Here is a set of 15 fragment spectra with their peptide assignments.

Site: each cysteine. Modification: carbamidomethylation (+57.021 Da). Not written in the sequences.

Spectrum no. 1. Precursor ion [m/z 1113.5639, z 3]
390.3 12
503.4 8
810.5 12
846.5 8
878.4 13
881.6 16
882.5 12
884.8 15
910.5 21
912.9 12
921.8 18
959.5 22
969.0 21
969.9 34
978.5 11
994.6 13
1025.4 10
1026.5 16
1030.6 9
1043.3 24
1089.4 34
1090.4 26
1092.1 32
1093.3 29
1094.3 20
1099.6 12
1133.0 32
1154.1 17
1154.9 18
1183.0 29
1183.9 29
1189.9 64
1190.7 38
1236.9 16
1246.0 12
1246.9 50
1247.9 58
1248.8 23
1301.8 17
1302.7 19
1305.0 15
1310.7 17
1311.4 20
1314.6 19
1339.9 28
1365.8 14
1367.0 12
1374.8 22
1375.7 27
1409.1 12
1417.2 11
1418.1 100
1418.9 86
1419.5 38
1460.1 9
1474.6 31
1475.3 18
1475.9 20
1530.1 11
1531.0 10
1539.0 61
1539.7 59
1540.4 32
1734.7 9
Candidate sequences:
1) IM[+15.9949]EISQQIAEQLGLSEADKEIIASTAMLCK picked at isotope +2, probability 0.85
2) IM[+15.9949]EISQQIAEQ[+0.9840]LGLSEADKEIIASTAMLCK picked at isotope +1, probability 0.05
Cleavages seen: 12 of 29
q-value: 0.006
Marked peaks (best match): 1418.1 [y26²⁺], 1189.9 [y22²⁺], 1539.0 [y28²⁺], 1089.4 [y20²⁺], 1474.6 [y27²⁺], 959.5 [b8], 969.0 [y18²⁺], 1154.1 [y21²⁺], 881.6 [y8], 1026.5 [y28³⁺], 994.6 [y9], 810.5 [y7], 390.3 [b3], 1246.0 [y23²⁺], 1025.4 [y19²⁺], 1030.6 [b9], 503.4 [b4], 846.5 [b7]

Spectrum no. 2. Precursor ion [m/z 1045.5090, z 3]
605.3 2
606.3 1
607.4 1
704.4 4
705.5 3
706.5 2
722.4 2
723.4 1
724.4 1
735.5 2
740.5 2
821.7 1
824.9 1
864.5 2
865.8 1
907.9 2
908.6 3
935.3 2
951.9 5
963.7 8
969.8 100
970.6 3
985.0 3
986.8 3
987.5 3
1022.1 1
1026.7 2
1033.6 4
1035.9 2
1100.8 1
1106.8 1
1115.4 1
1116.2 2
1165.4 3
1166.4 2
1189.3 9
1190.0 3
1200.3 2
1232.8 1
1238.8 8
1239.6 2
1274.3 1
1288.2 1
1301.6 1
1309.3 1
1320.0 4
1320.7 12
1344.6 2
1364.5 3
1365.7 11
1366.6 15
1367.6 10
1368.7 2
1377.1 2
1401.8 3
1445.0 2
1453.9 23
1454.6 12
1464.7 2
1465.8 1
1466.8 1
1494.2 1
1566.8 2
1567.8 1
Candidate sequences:
1) INPGLYVFEQASGDRTGYTEAEFAAIGEK picked at isotope +1, probability 0.98
Cleavages seen: 5 of 28
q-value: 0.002
Marked peaks: 969.8 [y27³⁺], 1453.9 [y27²⁺], 1189.3 [y22²⁺], 1238.8 [y23²⁺], 1033.6 [b9], 985.0 [b18²⁺], 740.5 [b7-NH3], 1026.7 [b19-H2O²⁺]

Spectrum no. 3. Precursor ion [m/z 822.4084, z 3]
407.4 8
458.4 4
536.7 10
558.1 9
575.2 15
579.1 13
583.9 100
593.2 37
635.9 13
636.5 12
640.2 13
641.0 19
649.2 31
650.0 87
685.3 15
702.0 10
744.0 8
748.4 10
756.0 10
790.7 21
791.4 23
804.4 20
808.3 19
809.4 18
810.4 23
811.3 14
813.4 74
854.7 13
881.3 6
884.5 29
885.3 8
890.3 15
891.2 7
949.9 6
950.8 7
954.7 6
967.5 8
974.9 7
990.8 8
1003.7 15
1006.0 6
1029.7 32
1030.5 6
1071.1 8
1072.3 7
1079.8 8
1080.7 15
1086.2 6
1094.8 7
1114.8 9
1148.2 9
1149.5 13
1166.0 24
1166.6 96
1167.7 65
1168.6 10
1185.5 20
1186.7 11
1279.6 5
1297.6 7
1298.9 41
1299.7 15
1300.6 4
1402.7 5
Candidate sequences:
1) HFGIGADGVIFALPGQAGADYTMR picked at isotope +1, probability 0.90
Cleavages seen: 8 of 23
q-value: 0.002
Marked peaks: 583.9 [y11²⁺], 1166.6 [y11], 650.0 [b13²⁺], 813.4 [y7], 1167.7 [y11+i], 1298.9 [b13], 593.2 [b12²⁺], 1029.7 [b21²⁺], 884.5 [y8], 791.4 [b16²⁺], 1185.5 [b12], 685.3 [y5], 1299.7 [b13+i], 640.2 [y12²⁺], 1186.7 [b12+i], 558.1 [b11²⁺], 967.5 [b10], 407.4 [y7²⁺ or y3], 885.3 [y8+i], 1071.1 [b22-H2O²⁺], 1279.6 [y12]

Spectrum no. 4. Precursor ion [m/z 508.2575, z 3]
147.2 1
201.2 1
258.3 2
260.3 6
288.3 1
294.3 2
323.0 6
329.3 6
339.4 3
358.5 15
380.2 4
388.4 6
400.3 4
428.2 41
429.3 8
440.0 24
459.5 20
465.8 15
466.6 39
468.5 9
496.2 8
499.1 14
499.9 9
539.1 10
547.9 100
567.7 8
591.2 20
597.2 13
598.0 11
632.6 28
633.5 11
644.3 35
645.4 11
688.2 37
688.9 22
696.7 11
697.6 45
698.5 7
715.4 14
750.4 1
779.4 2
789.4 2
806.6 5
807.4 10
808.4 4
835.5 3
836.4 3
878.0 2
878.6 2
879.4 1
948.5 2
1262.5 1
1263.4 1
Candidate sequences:
1) GAEAVYSEAGQAQIK picked at isotope +1, probability 0.99
Cleavages seen: 10 of 14
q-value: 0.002
Marked peaks: 547.9 [y10²⁺], 697.6 [y13²⁺], 428.2 [b5], 466.6 [y9²⁺], 688.2 [b14²⁺], 644.3 [y6], 440.0 [b9²⁺], 591.2 [b6], 358.5 [y7²⁺], 715.4 [y7], 597.2 [y11²⁺], 645.4 [y6+i], 807.4 [b8], 468.5 [b10²⁺], 429.3 [b5+i], 567.7 [b12²⁺], 260.3 [y2], 388.4 [y3], 329.3 [b4], 323.0 [y6²⁺], 808.4 [b8+i], 400.3 [a5], 294.3 [y5²⁺], 789.4 [b8-H2O], 1262.5 [b13]

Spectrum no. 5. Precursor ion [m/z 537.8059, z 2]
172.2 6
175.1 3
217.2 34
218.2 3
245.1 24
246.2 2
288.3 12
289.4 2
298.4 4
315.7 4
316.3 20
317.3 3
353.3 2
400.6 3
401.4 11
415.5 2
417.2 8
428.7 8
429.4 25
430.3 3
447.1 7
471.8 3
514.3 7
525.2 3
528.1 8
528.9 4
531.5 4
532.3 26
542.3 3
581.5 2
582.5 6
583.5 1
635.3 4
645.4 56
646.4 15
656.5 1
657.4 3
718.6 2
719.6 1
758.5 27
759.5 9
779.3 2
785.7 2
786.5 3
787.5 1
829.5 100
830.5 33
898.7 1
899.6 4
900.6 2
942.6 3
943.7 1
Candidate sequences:
1) MIALIDEIR picked at isotope +1, probability 0.99
Cleavages seen: 8 of 8
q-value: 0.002
Marked peaks: 829.5 [y7], 645.4 [y5], 217.2 [a2], 830.5 [y7+i], 758.5 [y6], 532.3 [y4], 429.4 [b4], 245.1 [b2], 316.3 [b3], 646.4 [y5+i], 288.3 [y2 or a3], 759.5 [y6+i], 417.2 [y3], 528.1 [precursor-H2O²⁺], 899.6 [b8], 657.4 [b6], 430.3 [b4+i], 942.6 [y8], 786.5 [b7], 542.3 [b5], 175.1 [y1], 471.8 [y8²⁺], 415.5 [y7²⁺], 900.6 [b8+i], 787.5 [b7+i], 943.7 [y8+i]

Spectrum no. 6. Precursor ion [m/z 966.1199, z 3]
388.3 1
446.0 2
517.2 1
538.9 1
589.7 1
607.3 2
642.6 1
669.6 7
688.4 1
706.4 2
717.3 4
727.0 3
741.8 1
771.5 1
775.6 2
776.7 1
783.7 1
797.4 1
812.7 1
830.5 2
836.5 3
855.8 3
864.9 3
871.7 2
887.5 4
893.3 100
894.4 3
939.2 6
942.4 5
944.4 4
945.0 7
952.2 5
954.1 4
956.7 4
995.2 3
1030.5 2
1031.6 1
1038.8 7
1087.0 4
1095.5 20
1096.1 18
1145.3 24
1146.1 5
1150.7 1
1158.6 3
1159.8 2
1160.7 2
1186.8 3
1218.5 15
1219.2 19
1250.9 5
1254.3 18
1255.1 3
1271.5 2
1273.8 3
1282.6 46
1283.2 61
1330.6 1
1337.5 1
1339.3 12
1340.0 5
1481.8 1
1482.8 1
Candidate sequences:
1) AFIGAM[+15.9949]VNSMEYLDNFGEDTVPFRR picked at isotope +1, probability 0.99
Cleavages seen: 13 of 24
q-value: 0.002
Marked peaks: 893.3 [y23³⁺], 1283.2 [b23²⁺], 1282.6 [y22²⁺], 1145.3 [y19²⁺], 1095.5 [y18²⁺], 1254.3 [y21²⁺], 1218.5 [y20²⁺], 1339.3 [y23²⁺], 669.6 [y11²⁺], 939.2 [b17²⁺], 864.9 [y14²⁺], 727.0 [y12²⁺], 446.0 [y7²⁺], 607.3 [b6], 706.4 [b7], 1330.6 [b12]

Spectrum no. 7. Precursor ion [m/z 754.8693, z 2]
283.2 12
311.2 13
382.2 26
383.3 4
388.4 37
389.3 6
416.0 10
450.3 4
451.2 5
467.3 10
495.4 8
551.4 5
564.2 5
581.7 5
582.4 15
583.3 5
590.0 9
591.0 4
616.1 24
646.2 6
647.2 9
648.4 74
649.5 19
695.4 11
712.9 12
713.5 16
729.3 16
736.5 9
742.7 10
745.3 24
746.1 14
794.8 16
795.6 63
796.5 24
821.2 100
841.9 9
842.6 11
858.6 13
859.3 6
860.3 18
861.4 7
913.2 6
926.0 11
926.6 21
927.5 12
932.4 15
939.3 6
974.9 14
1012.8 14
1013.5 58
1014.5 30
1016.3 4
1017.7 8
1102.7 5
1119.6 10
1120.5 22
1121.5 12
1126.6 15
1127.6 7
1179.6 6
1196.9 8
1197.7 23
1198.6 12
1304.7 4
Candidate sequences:
1) FYALSMFPYPSGK picked at isotope +1, probability 0.99
Cleavages seen: 9 of 12
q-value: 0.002
Marked peaks: 648.4 [y6], 795.6 [y7], 1013.5 [y9], 388.4 [y4], 1014.5 [y9+i], 382.2 [b3], 745.3 [precursor-H2O²⁺], 796.5 [y7+i], 1197.7 [y11], 1120.5 [b9], 926.6 [y8], 649.5 [y6+i], 860.3 [b7], 713.5 [b6], 582.4 [b5], 1126.6 [y10], 311.2 [b2], 927.5 [y8+i], 283.2 [a2], 1121.5 [b9+i], 1198.6 [y11+i], 695.4 [b6-H2O], 842.6 [b7-H2O], 467.3 [a4], 495.4 [b4], 1127.6 [y10+i], 861.4 [b7+i], 389.3 [y4+i], 1179.6 [y11-H2O], 583.3 [b5+i], 1102.7 [b9-H2O], 551.4 [y5], 1304.7 [b11], 383.3 [b3+i]

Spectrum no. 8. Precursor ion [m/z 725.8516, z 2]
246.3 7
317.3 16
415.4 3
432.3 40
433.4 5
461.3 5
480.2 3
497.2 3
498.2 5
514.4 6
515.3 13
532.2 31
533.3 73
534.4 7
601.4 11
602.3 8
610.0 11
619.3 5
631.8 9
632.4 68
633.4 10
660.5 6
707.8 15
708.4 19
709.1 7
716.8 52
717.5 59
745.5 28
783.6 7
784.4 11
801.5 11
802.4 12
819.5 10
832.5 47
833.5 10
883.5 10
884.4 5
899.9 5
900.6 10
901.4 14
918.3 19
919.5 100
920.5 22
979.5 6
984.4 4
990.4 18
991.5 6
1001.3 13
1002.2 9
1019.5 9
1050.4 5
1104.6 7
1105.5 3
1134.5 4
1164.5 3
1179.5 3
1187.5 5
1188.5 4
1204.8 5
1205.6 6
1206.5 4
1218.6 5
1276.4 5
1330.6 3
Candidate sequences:
1) MTNNASSIVTN[+0.9840]AAR, probability 0.99
Precursor mass error: +0.3 ppm
Cleavages seen: 12 of 13
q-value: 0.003
Marked peaks: 919.5 [y9], 533.3 [y5], 632.4 [y6], 716.8 [precursor-H2O²⁺], 832.5 [y8], 432.3 [y4], 532.2 [b5], 745.5 [y7], 920.5 [y9+i], 918.3 [b9], 990.4 [y10], 317.3 [y3], 901.4 [b9-NH3 or y9-H2O], 1001.3 [b10-H2O], 515.3 [b5-NH3 or y5-H2O], 802.4 [b8-NH3], 610.0 [y12²⁺], 601.4 [b6-H2O], 801.5 [b8-H2O], 833.5 [y8+i], 633.4 [y6+i], 900.6 [b9-H2O], 819.5 [b8], 1019.5 [b10], 1002.2 [b10-H2O+i], 246.3 [y2], 1104.6 [y11], 534.4 [y5+i], 514.4 [b5-H2O], 1205.6 [b12], 660.5 [y13²⁺], 619.3 [b6], 1187.5 [b12-H2O], 461.3 [b4], 1218.6 [y12], 1134.5 [b11], 1206.5 [b12+i], 1105.5 [y11+i]

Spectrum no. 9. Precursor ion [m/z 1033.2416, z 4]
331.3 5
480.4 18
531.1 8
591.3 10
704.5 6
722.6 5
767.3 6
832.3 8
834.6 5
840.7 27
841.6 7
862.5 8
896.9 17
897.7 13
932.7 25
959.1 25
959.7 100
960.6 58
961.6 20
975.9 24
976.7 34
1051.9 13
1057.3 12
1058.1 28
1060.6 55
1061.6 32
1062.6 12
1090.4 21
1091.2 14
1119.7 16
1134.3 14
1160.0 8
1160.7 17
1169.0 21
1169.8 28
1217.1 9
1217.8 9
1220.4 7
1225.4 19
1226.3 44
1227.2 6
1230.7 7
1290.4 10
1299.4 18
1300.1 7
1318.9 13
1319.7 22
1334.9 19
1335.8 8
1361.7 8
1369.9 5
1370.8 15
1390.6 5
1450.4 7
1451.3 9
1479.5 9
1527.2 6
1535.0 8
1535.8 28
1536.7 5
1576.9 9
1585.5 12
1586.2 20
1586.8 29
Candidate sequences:
1) SMGVEDPDKVYEAEELASGETVLFAACGITPGTLMEGVR picked at isotope +1, probability 0.99
Cleavages seen: 10 of 38
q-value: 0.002
Marked peaks: 1060.6 [y10], 840.7 [b15²⁺ or y16²⁺], 932.7 [b17²⁺], 959.1 [b9 or y9], 975.9 [b18²⁺], 1090.4 [y21²⁺], 1169.0 [b22²⁺ or y23²⁺], 1334.9 [b25²⁺], 1225.4 [b23²⁺ or y24²⁺], 1299.4 [b24²⁺], 480.4 [b9²⁺ or y9²⁺], 896.9 [b16²⁺ or y17²⁺], 1119.7 [b21²⁺], 1585.5 [b30²⁺ or y30²⁺], 591.3 [y5], 862.5 [y8], 1160.0 [b22-H2O²⁺ or y23-H2O²⁺], 1535.0 [b29²⁺], 1230.7 [y12], 1450.4 [b27²⁺], 1527.2 [y29-H2O²⁺], 1390.6 [y13], 1369.9 [b26²⁺]

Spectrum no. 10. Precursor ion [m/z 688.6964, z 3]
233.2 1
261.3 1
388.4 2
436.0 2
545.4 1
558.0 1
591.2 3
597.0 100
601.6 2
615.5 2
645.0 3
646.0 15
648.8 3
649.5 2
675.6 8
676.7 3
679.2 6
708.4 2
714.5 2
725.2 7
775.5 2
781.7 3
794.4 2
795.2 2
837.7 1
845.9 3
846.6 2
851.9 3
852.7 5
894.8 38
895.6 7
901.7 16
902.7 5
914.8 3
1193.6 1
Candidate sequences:
1) AGFPELVRPSFSPVEFQR picked at isotope +1, probability 0.90
Cleavages seen: 8 of 17
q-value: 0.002
Marked peaks: 597.0 [y15³⁺ or y10²⁺], 894.8 [y15²⁺], 646.0 [y16³⁺], 675.6 [y11²⁺], 725.2 [y12²⁺], 781.7 [y13²⁺], 845.9 [y14²⁺], 645.0 [b12²⁺], 775.5 [y6], 1193.6 [y10]

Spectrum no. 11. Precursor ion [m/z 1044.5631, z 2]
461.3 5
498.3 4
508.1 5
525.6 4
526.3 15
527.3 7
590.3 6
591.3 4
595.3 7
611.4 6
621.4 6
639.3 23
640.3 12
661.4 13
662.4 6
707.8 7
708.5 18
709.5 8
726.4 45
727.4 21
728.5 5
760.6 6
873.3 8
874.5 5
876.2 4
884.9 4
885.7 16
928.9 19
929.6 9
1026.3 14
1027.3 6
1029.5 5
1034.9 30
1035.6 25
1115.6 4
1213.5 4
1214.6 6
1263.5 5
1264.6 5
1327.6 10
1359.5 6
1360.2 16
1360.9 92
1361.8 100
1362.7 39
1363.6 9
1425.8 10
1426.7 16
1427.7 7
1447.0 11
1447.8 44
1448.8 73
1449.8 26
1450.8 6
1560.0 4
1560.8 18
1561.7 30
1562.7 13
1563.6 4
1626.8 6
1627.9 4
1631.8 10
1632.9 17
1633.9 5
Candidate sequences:
1) MVSHALSPGSFVLVAEGASVK picked at isotope +2, probability 0.90
Cleavages seen: 8 of 20
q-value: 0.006
Marked peaks: 1360.9 [y14], 726.4 [b7], 1447.8 [y15], 1034.9 [precursor-H2O²⁺], 639.3 [b6], 727.4 [b7+i], 708.5 [b7-H2O], 1560.8 [y16], 526.3 [b5], 661.4 [y7], 640.3 [b6+i], 1425.8 [b14], 709.5 [b7-H2O+i], 611.4 [a6], 760.6 [y8], 662.4 [y7+i], 621.4 [b6-H2O], 590.3 [y6], 461.3 [y5], 1213.5 [b12], 498.3 [a5], 876.2 [y18-H2O²⁺]

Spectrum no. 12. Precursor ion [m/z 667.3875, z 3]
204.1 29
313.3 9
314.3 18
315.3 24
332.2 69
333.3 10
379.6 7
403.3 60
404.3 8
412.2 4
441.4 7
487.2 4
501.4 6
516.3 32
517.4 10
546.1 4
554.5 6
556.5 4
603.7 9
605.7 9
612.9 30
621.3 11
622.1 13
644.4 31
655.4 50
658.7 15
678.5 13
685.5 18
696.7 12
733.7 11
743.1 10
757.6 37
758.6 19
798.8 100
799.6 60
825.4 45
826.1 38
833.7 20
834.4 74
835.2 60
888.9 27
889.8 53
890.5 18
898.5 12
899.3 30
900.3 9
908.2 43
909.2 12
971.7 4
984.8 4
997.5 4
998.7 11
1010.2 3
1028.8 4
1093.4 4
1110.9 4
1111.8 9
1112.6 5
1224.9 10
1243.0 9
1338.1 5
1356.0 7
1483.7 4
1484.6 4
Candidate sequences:
1) LATSGAALLTETLIQLAQGK picked at isotope +1, probability 0.99
Cleavages seen: 10 of 19
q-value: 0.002
Marked peaks: 798.8 [b16²⁺], 834.4 [b17²⁺], 332.2 [y3], 403.3 [y4], 889.8 [b18-H2O²⁺], 908.2 [y18²⁺], 757.6 [y7], 516.3 [y5], 644.4 [y6], 612.9 [b13-H2O²⁺], 204.1 [y2], 315.3 [y3-NH3], 758.6 [y7+i], 685.5 [b8], 678.5 [b14²⁺], 622.1 [b13²⁺], 898.5 [b18²⁺], 733.7 [b15-H2O²⁺], 517.4 [y5+i], 404.3 [y4+i], 379.6 [y7²⁺], 441.4 [b10-H2O²⁺], 501.4 [b6], 554.5 [b7-H2O], 971.7 [y9], 556.5 [b12-H2O²⁺], 412.2 [b5-H2O]

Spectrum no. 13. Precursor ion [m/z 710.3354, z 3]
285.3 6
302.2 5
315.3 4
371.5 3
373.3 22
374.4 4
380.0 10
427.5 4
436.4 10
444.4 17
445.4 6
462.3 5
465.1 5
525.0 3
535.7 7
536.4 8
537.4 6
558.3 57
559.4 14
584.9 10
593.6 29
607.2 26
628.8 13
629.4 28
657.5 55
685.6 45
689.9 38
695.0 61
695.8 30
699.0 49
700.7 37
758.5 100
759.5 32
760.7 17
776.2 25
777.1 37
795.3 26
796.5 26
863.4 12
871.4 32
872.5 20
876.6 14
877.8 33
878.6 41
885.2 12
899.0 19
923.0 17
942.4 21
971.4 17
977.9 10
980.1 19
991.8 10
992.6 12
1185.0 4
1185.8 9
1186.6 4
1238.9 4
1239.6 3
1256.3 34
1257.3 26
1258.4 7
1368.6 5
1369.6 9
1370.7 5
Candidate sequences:
1) WDYAAGMFNEAITVNAPEK picked at isotope +2, probability 0.99
Cleavages seen: 12 of 18
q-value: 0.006
Marked peaks: 758.5 [y7], 558.3 [y5], 657.5 [y6], 685.6 [b12²⁺], 1256.3 [b11], 877.8 [b16²⁺], 871.4 [y8], 759.5 [y7+i], 593.6 [y11²⁺ or b10²⁺], 607.2 [b5], 795.3 [b7], 796.5 [y15²⁺], 1257.3 [b11+i], 373.3 [y3], 942.4 [b8 or y9], 872.5 [y8+i], 444.4 [y4], 971.4 [y18²⁺], 559.4 [y5+i], 628.8 [b11²⁺], 380.0 [y7²⁺], 436.4 [y8²⁺], 1369.6 [b12], 536.4 [y10²⁺ or b4], 445.4 [y4+i], 465.1 [b3], 1370.7 [b12+i], 302.2 [b2], 374.4 [y3+i], 1239.6 [b11-NH3]

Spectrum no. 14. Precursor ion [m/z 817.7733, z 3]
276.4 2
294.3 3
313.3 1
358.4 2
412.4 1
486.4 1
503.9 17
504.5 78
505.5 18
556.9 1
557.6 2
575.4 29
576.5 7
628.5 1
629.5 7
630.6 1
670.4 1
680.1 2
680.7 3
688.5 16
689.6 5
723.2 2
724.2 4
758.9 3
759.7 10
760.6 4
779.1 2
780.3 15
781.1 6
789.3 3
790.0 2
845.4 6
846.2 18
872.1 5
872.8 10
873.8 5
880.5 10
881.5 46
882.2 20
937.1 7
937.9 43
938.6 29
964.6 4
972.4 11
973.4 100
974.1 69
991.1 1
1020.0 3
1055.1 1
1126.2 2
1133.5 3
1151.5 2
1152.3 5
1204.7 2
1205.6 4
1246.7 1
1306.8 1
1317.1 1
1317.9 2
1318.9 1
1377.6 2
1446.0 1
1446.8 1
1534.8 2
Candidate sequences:
1) AQLVGCPGCYVTASLLALAPLFK picked at isotope +2, probability 0.99
Cleavages seen: 11 of 22
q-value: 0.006
Marked peaks: 973.4 [b19²⁺], 504.5 [y4], 881.5 [b17²⁺], 937.9 [b18²⁺], 575.4 [y5], 846.2 [b16²⁺], 505.5 [y4+i], 688.5 [y6], 780.3 [b15-H2O²⁺], 872.8 [y8], 759.7 [y7], 576.5 [y5+i], 629.5 [b6], 1152.3 [b22²⁺], 873.8 [y8+i], 724.2 [b14-H2O²⁺], 964.6 [b19-H2O²⁺], 760.6 [y7+i], 1205.6 [b11], 1020.0 [y19²⁺], 294.3 [y2], 1377.6 [b13], 630.6 [b6+i]

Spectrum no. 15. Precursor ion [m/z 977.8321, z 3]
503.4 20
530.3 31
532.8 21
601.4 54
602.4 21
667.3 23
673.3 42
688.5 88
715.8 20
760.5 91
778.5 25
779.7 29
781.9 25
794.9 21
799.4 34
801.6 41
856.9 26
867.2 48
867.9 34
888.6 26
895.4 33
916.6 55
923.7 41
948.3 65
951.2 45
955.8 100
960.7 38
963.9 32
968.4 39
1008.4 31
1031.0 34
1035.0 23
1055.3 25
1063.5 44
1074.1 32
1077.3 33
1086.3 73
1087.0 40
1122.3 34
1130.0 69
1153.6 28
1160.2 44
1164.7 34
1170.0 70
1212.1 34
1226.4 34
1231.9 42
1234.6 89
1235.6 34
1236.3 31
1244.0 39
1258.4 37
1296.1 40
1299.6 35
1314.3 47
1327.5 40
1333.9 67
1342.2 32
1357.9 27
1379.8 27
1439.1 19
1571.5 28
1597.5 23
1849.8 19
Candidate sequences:
1) LFILDASPDPDGQEVVGNFDLSALIER picked at isotope +1, probability 0.90
Cleavages seen: 11 of 26
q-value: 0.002
Marked peaks: 760.5 [b7], 1234.6 [y11], 688.5 [y6], 1086.3 [y20²⁺], 1130.0 [y21²⁺], 1333.9 [y12], 916.6 [y8], 601.4 [y5], 1314.3 [b25²⁺], 1063.5 [y9], 673.3 [b6], 801.6 [y7], 1235.6 [y11+i], 799.4 [b15²⁺], 1122.3 [b21²⁺], 530.3 [y4], 1008.4 [b19²⁺]

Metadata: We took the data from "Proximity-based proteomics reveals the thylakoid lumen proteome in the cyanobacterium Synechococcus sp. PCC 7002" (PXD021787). Species listed for the study: Synechococcus sp. and Picosynechococcus sp. PCC 7002. In vivo biotin-phenol/H2O2 labelling, bead-beating lysis in RIPA buffer, streptavidin bead enrichment, on-bead trypsin digestion, STAGE-tip desalting; nanoLC on BEH C18 with a 160 min gradient, Q Exactive HF-X top-12 DDA; MaxQuant LFQ. Cleaved with trypsin. These spectra were measured on Q Exactive HF-X. Fragment m/z values are accurate only to about 0.5.